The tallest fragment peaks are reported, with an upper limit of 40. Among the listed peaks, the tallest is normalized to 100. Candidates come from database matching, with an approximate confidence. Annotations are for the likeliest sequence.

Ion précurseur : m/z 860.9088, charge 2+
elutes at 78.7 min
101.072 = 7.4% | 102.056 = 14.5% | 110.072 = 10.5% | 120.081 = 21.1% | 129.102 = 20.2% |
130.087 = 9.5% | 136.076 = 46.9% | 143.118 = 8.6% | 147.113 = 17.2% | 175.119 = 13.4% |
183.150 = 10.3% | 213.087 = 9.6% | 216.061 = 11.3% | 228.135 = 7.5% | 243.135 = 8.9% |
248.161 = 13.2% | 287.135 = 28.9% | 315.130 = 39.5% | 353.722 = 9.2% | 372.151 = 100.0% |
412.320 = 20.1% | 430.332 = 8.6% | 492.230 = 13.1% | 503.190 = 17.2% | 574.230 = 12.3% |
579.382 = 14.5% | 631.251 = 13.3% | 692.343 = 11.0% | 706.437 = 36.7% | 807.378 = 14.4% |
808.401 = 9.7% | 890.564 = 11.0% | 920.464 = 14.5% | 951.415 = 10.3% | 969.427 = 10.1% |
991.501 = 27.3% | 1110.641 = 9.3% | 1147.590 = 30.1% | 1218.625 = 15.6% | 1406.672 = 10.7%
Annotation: [(147.113, "y1"), (248.161, "y2"), (492.230, "y4"), (692.343, "y6"), (807.378, "y7"), (920.464, "y8"), (991.501, "y9"), (1147.590, "y11"), (1218.625, "y12"), (1406.672, "y14"), (216.061, "b2"), (315.130, "b3"), (372.151, "b4"), (503.190, "b5"), (574.230, "b6"), (631.251, "b7"), (129.102, "y1-H2O"), (130.087, "y1-NH3"), (287.135, "a3"), (228.135, "internal AGV"), (102.056, "imm. E")]
Candidate sequences:
  (+43.01)-GDVGMAGVAIDTVEDTK	very strong, 99%
PTMs: carbamylation on the N-terminus
Monoisotopic mass: 1719.7985 Da
Explained intensity: 61%
Bond coverage: 13 of 16
Stretches of unproven order: G1-D2, T12-V13, E14-D15

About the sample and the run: Source organism: Homo sapiens. Sample details: material: liver tissue; method: LC-MS/MS, Q Exactive HF. Protease: trypsin. Fragmentation type: HCD.